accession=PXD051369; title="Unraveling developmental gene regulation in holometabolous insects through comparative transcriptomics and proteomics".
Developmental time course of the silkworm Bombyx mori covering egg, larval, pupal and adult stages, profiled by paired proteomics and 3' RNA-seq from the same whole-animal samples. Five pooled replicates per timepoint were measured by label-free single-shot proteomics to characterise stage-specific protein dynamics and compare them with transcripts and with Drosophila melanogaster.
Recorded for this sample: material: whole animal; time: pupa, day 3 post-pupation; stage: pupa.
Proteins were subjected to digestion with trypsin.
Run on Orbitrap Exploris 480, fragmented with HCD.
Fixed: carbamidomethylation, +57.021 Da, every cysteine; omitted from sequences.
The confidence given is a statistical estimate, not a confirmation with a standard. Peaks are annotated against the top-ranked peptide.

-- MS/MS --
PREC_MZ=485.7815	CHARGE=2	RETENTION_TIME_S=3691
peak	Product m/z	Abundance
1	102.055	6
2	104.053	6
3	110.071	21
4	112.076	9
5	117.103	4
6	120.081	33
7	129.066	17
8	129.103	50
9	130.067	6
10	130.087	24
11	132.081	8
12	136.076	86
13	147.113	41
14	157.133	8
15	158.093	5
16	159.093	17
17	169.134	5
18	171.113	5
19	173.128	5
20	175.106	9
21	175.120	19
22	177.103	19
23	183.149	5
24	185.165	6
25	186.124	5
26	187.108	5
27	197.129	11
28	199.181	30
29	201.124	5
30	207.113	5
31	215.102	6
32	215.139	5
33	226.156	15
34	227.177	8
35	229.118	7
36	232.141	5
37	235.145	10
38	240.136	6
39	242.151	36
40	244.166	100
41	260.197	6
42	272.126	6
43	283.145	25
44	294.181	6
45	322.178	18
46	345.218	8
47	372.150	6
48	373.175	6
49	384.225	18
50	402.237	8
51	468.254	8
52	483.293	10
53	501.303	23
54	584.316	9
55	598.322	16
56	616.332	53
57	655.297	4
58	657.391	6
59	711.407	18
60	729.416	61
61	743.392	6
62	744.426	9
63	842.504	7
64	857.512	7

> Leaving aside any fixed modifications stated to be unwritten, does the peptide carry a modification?
Nope.

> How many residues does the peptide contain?
It has 10 residues.

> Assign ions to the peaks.
244.17: y_2
729.42: y_7
616.33: y_6
129.10: y_1-H2O
147.11: y_1
242.15: b_3
199.18: internal-IL-CO
130.09: y_1-NH3
501.30: y_5
384.23: y_4-H2O
711.41: y_7-H2O
129.07: b_2
598.32: y_6-H2O
226.16: y_2-H2O
483.29: y_5-H2O
402.24: y_4
227.18: internal-IL
842.50: y_8
229.12: internal-LD
373.18: internal-DVGT
272.13: internal-DVG
215.10: internal-DV
201.12: internal-LD-CO
187.11: internal-DV-CO

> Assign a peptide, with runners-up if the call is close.
GAILDVGTPK, 0.99

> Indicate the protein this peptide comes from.
Phenoloxidase-activating enzyme (PPAE, Q9XXV0), residues 222 to 231.

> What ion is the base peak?
m/z 244.166 is identified as y_2, representing the last 2 residues (PK), charge 1+.

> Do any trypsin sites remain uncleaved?
The peptide contains none.